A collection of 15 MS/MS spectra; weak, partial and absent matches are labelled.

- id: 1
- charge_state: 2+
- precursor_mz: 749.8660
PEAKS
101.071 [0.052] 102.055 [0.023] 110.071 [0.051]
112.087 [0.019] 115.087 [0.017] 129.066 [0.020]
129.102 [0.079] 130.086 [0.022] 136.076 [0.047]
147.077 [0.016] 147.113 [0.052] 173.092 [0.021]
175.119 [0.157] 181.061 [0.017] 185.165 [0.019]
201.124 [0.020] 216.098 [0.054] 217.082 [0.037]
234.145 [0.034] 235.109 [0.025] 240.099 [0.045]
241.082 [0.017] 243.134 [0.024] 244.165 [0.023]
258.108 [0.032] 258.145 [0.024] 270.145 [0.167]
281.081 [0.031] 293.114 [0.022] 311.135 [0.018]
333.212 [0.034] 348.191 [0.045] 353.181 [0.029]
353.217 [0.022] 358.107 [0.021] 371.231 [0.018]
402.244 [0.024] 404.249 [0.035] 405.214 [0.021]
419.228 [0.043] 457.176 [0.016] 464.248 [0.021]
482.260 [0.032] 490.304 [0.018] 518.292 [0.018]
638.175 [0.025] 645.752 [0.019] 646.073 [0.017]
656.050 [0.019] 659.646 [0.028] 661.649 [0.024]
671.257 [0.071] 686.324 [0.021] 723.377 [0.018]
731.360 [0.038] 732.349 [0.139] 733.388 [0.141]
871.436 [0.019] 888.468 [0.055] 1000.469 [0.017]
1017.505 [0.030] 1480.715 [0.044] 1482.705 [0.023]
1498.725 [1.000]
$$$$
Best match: (pyro)-QQLEESRNENLR
Reliability: 90%
Competing matches: none close
Chemical formula: C60H99N21O24
Mass error: +0.2 ppm
Taxon: Homo sapiens
Matched peaks: immonium Q at 101.07 | immonium E at 102.06 | immonium R-17 at 112.09 | y1 at 175.12 | b2 at 240.10 | b3 at 353.18 | y3 at 402.24 | y7-17 at 871.44 | y7 at 888.47 | y8-17 at 1000.47 | y8 at 1017.51 | precursor at 1498.73

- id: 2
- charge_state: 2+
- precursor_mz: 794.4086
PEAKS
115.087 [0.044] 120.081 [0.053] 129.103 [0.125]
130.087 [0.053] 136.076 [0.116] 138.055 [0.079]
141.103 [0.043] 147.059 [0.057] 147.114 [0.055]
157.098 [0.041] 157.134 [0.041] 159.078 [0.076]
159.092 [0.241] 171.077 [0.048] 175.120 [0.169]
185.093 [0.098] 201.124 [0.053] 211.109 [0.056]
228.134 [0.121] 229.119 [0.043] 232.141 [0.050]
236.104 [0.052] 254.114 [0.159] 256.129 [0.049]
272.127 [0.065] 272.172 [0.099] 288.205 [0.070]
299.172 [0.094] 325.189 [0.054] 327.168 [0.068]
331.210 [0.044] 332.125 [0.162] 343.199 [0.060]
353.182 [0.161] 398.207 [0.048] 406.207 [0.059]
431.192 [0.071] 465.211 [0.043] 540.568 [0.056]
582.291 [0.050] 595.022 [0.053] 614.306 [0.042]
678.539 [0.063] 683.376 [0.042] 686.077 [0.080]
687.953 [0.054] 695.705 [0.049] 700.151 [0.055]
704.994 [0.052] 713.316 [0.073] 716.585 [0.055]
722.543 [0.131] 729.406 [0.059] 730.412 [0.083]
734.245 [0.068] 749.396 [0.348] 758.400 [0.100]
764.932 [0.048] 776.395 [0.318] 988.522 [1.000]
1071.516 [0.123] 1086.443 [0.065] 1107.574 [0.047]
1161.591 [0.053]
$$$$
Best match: SAAPSSVPAAPPGPEPR
Reliability: 90%
Competing matches: none close
Chemical formula: C69H110N20O23
Mass error: -1.7 ppm
Taxon: Homo sapiens
Matched peaks: b2 at 159.08 | y1 at 175.12 | internal PSS-18 at 254.11 | internal APS at 256.13 | internal PSS at 272.13 | y2 at 272.17 | a4 at 299.17 | b4 at 327.17 | b7-18 at 582.29 | y7 at 749.40 | y10 at 988.52

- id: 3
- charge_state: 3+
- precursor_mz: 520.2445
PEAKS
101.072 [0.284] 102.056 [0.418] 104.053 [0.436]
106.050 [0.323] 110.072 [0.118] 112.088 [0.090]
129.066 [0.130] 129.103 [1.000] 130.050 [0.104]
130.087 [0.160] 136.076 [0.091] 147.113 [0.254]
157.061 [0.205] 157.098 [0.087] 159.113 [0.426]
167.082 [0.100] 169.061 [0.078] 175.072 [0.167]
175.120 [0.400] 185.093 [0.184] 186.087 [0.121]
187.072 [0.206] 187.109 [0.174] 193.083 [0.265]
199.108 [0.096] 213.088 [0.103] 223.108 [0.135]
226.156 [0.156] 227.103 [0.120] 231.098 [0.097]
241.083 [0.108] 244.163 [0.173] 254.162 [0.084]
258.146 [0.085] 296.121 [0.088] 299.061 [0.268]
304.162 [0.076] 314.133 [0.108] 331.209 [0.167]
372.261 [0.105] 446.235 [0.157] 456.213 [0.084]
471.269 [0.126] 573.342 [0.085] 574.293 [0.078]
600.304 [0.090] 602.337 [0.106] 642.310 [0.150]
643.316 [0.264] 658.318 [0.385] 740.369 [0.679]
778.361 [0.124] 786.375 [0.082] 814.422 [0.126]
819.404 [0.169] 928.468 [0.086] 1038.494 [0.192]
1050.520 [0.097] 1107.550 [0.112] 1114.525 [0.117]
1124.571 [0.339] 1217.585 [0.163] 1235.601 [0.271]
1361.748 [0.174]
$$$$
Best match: RPPKSPEEEGQMSS
Reliability: 90%
Competing matches: none close
Chemical formula: C63H103N19O25S
Mass error: +1.5 ppm
Taxon: Homo sapiens
Matched peaks: immonium Q at 101.07 | immonium E at 102.06 | immonium M at 104.05 | y1 at 106.05 | immonium R-17 at 112.09 | y2-18 at 175.07 | y2 at 193.08 | b2 at 254.16 | b9 at 1050.52 | b10 at 1107.55 | b11-18 at 1217.59 | b11 at 1235.60

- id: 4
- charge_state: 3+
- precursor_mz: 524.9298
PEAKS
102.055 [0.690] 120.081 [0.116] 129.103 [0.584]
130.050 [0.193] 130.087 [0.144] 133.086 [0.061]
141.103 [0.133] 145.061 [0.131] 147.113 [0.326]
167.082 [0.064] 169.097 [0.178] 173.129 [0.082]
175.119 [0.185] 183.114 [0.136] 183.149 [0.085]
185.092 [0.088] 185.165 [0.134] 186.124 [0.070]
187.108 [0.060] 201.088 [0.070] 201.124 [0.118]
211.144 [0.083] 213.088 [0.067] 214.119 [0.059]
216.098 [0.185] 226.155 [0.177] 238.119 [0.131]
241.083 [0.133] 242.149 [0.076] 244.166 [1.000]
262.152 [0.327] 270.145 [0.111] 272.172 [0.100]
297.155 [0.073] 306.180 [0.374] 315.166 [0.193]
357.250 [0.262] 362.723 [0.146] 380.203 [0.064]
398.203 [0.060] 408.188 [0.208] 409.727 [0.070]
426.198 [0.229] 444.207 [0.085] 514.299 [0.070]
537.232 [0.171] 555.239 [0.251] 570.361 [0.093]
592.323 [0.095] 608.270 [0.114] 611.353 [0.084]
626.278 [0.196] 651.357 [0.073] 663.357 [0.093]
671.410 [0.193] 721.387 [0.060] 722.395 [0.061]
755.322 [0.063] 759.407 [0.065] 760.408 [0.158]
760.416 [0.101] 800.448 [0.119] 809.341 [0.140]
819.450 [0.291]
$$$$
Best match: EGKEEAEETNVLPK
Reliability: 99%
Competing matches: none close
Chemical formula: C66H109N17O27
Mass error: -0.2 ppm
Taxon: Homo sapiens
Matched peaks: a1 at 102.06 | y1-18 at 129.10 | y1-17 at 130.09 | y1 at 147.11 | y2-18 at 226.16 | y2 at 244.17 | b3-18 at 297.16 | b3 at 315.17 | y3 at 357.25 | b4-18 at 426.20 | b4 at 444.21 | b5-18 at 555.24 | y5 at 570.36 | b6-18 at 626.28 | y6 at 671.41 | b7-18 at 755.32 | y7 at 800.45

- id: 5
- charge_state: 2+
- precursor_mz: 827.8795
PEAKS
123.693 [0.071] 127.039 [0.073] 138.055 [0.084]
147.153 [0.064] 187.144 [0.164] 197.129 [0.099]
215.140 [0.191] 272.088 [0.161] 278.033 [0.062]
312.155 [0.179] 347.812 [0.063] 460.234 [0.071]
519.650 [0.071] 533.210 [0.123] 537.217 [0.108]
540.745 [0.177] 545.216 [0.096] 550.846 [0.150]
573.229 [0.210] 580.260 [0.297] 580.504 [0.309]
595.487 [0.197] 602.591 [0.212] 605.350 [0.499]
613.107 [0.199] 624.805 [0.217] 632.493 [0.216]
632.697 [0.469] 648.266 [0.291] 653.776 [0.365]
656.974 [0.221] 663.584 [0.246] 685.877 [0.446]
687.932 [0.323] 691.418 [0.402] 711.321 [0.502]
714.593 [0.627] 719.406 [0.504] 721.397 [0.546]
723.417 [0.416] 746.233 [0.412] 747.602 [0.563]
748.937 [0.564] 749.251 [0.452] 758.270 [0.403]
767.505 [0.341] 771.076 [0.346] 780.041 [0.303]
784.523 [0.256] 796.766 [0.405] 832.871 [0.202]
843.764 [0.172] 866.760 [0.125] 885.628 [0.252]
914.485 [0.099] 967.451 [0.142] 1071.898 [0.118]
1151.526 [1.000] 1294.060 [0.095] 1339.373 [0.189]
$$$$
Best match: LTDSSPSSTSTSNSQR
Reliability: 60%
Competing matches: none close
Matched peaks: a2 at 187.14 | b2-18 at 197.13 | b2 at 215.14 | b3-18 at 312.16 | y9 at 967.45 | b12 at 1151.53

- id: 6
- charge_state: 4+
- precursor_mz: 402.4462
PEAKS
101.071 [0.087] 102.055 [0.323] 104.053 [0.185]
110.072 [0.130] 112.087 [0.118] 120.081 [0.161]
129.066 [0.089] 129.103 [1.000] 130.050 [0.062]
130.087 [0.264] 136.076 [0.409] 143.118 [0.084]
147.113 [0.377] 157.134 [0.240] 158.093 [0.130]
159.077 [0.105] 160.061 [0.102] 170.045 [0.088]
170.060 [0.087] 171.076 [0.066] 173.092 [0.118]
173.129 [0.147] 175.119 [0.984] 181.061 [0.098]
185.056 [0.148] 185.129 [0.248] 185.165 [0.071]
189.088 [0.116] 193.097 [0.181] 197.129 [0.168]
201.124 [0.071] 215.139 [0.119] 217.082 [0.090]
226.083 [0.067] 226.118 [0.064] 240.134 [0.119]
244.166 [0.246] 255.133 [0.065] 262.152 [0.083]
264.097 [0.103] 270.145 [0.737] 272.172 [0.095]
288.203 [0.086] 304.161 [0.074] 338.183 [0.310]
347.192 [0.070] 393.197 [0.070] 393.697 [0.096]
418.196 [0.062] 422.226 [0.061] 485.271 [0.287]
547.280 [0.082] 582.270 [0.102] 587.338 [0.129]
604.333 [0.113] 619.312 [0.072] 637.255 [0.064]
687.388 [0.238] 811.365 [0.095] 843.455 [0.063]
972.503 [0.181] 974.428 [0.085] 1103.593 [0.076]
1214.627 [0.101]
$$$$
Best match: ENMELEEKEKAEK
Reliability: 90%
Competing matches: none close
Chemical formula: C66H111N17O27S
Mass error: +0.1 ppm
Taxon: Homo sapiens
Matched peaks: a1 at 102.06 | immonium M at 104.05 | y1-18 at 129.10 | y1-17 at 130.09 | y1 at 147.11 | b2-18 at 226.08 | y3 at 347.19 | y7-18(2+) at 422.23 | y5 at 604.33 | y7-18 at 843.46 | y8-18 at 972.50 | y9 at 1103.59 | y10-18 at 1214.63

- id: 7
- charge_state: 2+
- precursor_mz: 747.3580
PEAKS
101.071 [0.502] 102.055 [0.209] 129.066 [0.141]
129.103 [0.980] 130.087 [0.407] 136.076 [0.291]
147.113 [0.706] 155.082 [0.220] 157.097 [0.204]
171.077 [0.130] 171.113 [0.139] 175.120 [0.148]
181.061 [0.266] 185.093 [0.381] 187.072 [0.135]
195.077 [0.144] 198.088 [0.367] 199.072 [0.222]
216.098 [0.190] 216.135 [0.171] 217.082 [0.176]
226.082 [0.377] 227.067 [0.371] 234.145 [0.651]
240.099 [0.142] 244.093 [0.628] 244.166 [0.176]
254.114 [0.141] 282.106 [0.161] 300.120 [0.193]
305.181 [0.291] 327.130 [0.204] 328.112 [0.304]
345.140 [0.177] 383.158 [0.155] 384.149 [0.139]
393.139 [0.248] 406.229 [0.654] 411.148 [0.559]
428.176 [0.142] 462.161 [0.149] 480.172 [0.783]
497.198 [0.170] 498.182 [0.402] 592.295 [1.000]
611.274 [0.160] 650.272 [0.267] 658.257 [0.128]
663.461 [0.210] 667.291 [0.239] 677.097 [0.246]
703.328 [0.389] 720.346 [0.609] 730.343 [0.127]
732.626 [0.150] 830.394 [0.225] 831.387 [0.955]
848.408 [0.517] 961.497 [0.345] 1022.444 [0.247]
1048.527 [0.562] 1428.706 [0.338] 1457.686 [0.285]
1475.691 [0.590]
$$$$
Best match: QDTTSIQQGETASK
Reliability: 99%
Competing matches: none close
Chemical formula: C59H100N18O27
Mass error: +0.6 ppm
Taxon: Homo sapiens
Matched peaks: a1 at 101.07 | immonium E at 102.06 | y1-18 at 129.10 | y1-17 at 130.09 | y1 at 147.11 | internal GE at 187.07 | internal DT-18 at 199.07 | a2 at 216.10 | y2-18 at 216.14 | internal DT at 217.08 | b2-18 at 226.08 | b2-17 at 227.07 | y2 at 234.15 | b2 at 244.09 | y3 at 305.18 | b3-18 at 327.13 | b3-17 at 328.11 | b3 at 345.14 | y4 at 406.23 | b4-18 at 428.18 | y6 at 592.30 | y7-17 at 703.33 | y7 at 720.35 | y8-18 at 830.39 | y8-17 at 831.39 | y8 at 848.41 | y9 at 961.50 | y10 at 1048.53

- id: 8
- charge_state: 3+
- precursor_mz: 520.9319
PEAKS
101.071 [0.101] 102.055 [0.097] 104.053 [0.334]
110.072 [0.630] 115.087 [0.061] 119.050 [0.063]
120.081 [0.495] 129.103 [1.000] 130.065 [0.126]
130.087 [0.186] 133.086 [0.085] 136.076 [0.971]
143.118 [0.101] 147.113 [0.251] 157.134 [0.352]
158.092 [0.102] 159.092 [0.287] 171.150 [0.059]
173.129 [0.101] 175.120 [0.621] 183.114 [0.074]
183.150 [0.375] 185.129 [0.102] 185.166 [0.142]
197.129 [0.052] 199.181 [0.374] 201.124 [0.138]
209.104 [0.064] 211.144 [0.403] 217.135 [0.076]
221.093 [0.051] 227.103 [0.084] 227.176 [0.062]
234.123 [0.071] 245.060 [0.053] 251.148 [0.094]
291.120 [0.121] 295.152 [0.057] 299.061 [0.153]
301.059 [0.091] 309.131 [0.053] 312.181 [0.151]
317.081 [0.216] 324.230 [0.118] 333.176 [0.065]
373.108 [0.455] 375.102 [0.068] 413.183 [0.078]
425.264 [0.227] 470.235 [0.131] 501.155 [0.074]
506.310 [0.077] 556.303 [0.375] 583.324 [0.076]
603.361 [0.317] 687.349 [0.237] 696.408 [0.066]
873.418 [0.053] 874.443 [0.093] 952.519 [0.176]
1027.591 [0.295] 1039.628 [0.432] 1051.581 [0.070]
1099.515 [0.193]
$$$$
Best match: YGIKPEWMMIHR
Reliability: 99%
Competing matches: none close
Chemical formula: C72H109N19O16S2
Mass error: -0.2 ppm
Matched peaks: immonium E at 102.06 | immonium M at 104.05 | immonium H at 110.07 | immonium Y at 136.08 | y1-17 at 158.09 | immonium W at 159.09 | y1 at 175.12 | b2 at 221.09 | y2-17 at 295.15 | y2 at 312.18 | internal PEW at 413.18 | y3 at 425.26 | y4 at 556.30 | y5 at 687.35 | y6 at 873.42 | b7 at 874.44 | y8 at 1099.52

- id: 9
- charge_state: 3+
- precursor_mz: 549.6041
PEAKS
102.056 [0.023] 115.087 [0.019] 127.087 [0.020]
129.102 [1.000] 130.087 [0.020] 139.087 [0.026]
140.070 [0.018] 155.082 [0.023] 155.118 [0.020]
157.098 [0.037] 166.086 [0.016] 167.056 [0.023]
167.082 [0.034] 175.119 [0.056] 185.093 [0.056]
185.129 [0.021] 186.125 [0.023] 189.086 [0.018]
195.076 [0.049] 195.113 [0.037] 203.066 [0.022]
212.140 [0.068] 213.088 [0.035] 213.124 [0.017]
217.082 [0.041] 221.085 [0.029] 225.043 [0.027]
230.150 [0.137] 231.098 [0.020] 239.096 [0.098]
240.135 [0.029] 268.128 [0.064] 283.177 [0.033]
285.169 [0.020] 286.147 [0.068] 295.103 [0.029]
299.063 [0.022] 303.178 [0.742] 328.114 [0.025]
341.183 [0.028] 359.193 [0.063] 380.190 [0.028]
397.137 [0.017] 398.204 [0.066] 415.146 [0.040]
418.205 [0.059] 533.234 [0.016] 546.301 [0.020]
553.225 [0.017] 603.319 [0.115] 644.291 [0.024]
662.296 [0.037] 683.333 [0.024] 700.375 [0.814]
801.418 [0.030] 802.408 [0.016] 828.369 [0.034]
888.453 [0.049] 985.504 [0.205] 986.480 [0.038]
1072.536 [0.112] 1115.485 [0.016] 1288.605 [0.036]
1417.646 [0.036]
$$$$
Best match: TKETDSPSTPGKDQR
Reliability: 99%
Competing matches: none close
Chemical formula: C66H111N21O28
Mass error: -0.2 ppm
Taxon: Homo sapiens
Matched peaks: immonium E at 102.06 | internal PG-28 at 127.09 | internal PG at 155.08 | internal SP-28 at 157.10 | internal SP-18 at 167.08 | y1 at 175.12 | internal SP at 185.09 | internal GK at 186.13 | internal ST at 189.09 | internal DS at 203.07 | b2-18 at 212.14 | internal ET-18 at 213.09 | b2-17 at 213.12 | internal TD at 217.08 | b2 at 230.15 | internal ET at 231.10 | internal PGK at 283.18 | y2-18 at 285.17 | y2-17 at 286.15 | y2 at 303.18 | b3-18 at 341.18 | b3 at 359.19 | internal PGKD at 398.20 | y3 at 418.21 | y4 at 546.30 | y5 at 603.32 | b6-18 at 644.29 | b6 at 662.30 | y6 at 700.38 | y7 at 801.42 | b8-18 at 828.37 | y8 at 888.45 | y9 at 985.50 | y10 at 1072.54 | y12 at 1288.61 | y13 at 1417.65

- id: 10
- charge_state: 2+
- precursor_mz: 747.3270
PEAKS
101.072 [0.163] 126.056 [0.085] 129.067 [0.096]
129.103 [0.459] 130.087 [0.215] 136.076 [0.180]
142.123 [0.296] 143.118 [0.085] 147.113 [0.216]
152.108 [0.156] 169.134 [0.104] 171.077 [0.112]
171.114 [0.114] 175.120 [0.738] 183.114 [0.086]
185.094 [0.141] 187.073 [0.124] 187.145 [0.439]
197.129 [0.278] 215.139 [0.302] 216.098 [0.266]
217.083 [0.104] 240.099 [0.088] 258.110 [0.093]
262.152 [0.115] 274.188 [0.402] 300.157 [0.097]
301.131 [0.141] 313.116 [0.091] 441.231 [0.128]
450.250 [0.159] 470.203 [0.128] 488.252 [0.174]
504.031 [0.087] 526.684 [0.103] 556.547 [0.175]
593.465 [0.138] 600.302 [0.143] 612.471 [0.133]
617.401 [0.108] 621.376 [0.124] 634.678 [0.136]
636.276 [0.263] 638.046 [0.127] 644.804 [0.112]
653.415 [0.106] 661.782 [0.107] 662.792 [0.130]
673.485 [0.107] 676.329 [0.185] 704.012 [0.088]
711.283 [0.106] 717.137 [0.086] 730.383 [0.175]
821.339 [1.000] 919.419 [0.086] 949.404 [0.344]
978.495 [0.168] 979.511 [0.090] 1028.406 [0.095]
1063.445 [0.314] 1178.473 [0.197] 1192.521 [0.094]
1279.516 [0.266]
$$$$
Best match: VAMGSEQDSTPESR
Reliability: 90%
Competing matches: none close
Chemical formula: C58H96N18O26S
Mass error: -4.6 ppm
Taxon: Homo sapiens
Matched peaks: immonium Q at 101.07 | a2 at 143.12 | b2 at 171.11 | y1 at 175.12 | y2 at 262.15 | y4 at 488.25 | y6 at 676.33 | y8 at 919.42 | y11 at 1192.52

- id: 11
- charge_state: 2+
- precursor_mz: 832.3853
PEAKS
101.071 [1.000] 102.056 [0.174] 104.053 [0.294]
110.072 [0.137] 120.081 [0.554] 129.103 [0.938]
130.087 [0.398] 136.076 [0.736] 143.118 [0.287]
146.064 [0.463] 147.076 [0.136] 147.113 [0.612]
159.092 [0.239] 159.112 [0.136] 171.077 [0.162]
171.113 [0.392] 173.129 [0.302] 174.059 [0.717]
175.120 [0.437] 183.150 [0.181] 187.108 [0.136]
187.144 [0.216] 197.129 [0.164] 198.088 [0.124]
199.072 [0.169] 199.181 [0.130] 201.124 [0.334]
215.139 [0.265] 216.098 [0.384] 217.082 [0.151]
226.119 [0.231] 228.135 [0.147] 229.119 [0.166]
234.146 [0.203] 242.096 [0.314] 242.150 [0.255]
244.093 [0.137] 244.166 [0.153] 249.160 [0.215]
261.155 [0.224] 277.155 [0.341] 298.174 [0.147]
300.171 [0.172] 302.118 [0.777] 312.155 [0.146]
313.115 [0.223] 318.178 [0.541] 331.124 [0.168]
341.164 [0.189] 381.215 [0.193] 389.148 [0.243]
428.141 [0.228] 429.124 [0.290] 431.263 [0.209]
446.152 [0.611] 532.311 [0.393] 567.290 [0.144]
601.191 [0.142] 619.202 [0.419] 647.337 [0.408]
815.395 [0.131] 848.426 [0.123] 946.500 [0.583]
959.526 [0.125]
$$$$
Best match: (ac)-MQSDDVIWDTLGNK
Reliability: 99%
Competing matches: none close
Chemical formula: C71H110N18O26S
Mass error: +0.1 ppm
Taxon: Homo sapiens
Matched peaks: immonium Q at 101.07 | immonium M at 104.05 | y1-18 at 129.10 | y1-17 at 130.09 | a1 at 146.06 | y1 at 147.11 | immonium W at 159.09 | b1 at 174.06 | y2 at 261.16 | b2 at 302.12 | internal QSD-18 at 313.12 | y3 at 318.18 | internal QSD at 331.12 | b3 at 389.15 | y4 at 431.26 | internal QSDD at 446.15 | y5 at 532.31 | b5-18 at 601.19 | b5 at 619.20 | y6 at 647.34 | y7-18 at 815.40 | y8 at 946.50

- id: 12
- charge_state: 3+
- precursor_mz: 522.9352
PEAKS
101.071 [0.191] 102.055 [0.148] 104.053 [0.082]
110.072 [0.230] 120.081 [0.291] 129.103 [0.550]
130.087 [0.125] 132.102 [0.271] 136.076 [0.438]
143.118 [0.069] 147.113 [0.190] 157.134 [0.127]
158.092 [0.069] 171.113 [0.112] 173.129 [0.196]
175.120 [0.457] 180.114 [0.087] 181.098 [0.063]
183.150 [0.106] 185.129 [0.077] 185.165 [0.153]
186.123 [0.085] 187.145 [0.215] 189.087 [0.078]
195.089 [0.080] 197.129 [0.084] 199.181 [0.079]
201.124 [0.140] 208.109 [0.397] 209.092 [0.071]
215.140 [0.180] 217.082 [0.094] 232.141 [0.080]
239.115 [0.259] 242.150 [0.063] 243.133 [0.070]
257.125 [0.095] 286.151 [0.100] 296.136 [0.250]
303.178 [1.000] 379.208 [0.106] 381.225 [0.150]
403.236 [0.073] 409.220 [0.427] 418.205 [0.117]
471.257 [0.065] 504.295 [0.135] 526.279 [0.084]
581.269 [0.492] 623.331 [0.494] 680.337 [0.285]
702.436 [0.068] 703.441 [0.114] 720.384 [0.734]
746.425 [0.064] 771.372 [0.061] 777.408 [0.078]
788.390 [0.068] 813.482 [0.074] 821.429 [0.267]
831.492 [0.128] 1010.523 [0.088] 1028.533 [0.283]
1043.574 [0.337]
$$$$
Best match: YGPLSGVNVVYDQR
Reliability: 90%
Competing matches: none close
Chemical formula: C70H107N19O22
Mass error: -0.0 ppm
Taxon: Homo sapiens
Matched peaks: immonium Q at 101.07 | immonium Y at 136.08 | y1-17 at 158.09 | y1 at 175.12 | y2-17 at 286.15 | y2 at 303.18 | y3 at 418.21 | y4 at 581.27 | y5 at 680.34 | b8-17 at 771.37 | b8 at 788.39

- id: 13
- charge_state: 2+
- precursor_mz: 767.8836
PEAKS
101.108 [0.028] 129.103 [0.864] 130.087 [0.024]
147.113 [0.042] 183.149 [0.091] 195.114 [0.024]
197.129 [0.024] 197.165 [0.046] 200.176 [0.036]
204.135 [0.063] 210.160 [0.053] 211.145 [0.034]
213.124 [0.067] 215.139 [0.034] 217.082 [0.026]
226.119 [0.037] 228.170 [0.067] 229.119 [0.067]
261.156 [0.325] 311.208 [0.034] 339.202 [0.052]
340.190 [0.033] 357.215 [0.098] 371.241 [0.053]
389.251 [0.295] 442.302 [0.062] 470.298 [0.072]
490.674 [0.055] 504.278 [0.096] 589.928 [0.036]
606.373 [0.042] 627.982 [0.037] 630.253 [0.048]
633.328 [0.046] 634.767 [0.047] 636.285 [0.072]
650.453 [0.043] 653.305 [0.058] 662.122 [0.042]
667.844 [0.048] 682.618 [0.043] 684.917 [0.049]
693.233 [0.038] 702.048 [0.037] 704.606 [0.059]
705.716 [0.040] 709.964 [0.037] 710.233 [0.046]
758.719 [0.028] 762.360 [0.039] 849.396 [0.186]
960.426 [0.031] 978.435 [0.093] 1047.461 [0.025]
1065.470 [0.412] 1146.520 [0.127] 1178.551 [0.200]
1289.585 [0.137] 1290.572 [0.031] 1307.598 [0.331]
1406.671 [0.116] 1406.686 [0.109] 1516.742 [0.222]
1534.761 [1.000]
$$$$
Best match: KVELSESEEDKGGK
Reliability: 99%
Competing matches: none close
Chemical formula: C63H107N17O27
Mass error: +0.3 ppm
Taxon: Homo sapiens
Matched peaks: a1 at 101.11 | y1-18 at 129.10 | y1-17 at 130.09 | y1 at 147.11 | a2 at 200.18 | y2 at 204.14 | b2-18 at 210.16 | b2-17 at 211.15 | internal SE at 217.08 | b2 at 228.17 | internal VE at 229.12 | y3 at 261.16 | b3-18 at 339.20 | b3-17 at 340.19 | b3 at 357.22 | y4-18 at 371.24 | y4 at 389.25 | a4 at 442.30 | b4 at 470.30 | y5 at 504.28 | y6 at 633.33 | y7 at 762.36 | y8 at 849.40 | y9-18 at 960.43 | y9 at 978.44 | y10-18 at 1047.46 | y10 at 1065.47 | b10 at 1146.52 | y11 at 1178.55 | y12-18 at 1289.59 | y12-17 at 1290.57 | y12 at 1307.60 | y13 at 1406.67 | precursor at 1534.76

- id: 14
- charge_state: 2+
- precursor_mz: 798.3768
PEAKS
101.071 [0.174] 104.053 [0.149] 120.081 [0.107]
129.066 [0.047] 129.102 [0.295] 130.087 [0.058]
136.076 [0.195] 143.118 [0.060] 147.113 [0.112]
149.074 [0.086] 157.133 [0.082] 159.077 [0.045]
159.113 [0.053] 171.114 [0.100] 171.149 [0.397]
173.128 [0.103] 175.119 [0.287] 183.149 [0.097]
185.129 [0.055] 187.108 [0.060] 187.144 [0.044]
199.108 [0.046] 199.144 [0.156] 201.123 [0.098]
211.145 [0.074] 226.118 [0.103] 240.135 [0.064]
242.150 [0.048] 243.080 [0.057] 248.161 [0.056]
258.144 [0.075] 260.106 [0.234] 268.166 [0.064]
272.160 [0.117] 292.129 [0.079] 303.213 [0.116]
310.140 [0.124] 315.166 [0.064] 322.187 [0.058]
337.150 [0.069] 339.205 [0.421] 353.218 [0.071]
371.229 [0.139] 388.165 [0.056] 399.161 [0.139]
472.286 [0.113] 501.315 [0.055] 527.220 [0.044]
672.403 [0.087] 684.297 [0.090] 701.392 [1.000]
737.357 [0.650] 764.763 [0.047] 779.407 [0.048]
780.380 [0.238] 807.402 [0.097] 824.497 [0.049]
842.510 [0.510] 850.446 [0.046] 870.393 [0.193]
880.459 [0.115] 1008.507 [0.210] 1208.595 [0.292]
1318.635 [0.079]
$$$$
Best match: MQQPQISVYSGSDR
Reliability: 90%
Competing matches: none close
Chemical formula: C66H106N20O24S
Mass error: -1.2 ppm
Taxon: Homo sapiens
Matched peaks: immonium Q at 101.07 | immonium M at 104.05 | immonium Y at 136.08 | y1 at 175.12 | b2-17 at 243.08 | b2 at 260.11 | b3 at 388.17 | y6 at 684.30 | y8 at 870.39 | y11 at 1208.60 | y12-18 at 1318.64

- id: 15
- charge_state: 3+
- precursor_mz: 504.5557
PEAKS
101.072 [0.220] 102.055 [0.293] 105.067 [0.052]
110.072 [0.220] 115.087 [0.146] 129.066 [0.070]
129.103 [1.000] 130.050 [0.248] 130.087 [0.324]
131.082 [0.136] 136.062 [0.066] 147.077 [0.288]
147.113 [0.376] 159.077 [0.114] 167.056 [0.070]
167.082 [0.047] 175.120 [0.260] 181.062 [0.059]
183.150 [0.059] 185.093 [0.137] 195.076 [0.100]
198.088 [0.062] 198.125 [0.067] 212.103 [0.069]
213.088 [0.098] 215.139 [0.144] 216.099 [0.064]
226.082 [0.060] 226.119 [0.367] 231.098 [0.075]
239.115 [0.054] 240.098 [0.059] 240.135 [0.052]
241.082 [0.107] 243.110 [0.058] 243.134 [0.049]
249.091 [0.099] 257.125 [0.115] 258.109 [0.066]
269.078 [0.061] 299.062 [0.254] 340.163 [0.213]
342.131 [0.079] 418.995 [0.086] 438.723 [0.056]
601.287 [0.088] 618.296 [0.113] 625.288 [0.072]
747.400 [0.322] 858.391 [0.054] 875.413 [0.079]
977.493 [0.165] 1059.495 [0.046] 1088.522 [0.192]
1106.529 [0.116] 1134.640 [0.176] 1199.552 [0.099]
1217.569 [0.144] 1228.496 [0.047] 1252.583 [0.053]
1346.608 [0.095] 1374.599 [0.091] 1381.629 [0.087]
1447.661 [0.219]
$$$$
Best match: M(ox)EEETEVRESEK
Reliability: 99%
Competing matches: none close
Chemical formula: C59H98N16O28S
Mass error: -0.3 ppm
Taxon: Homo sapiens
Matched peaks: immonium E at 102.06 | y1-18 at 129.10 | y1-17 at 130.09 | y1 at 147.11 | b2-64 at 213.09 | a2 at 249.09 | b3-64 at 342.13 | y7(2+) at 438.72 | y10(2+) at 618.30 | y6 at 747.40 | y8 at 977.49 | y9-18 at 1088.52 | y9 at 1106.53 | y10-18 at 1217.57 | y11-18 at 1346.61

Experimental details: Source species: Homo sapiens. Digestion enzyme: trypsin. Acquired on Q Exactive. Note that fragments of known charge are reported as if singly charged.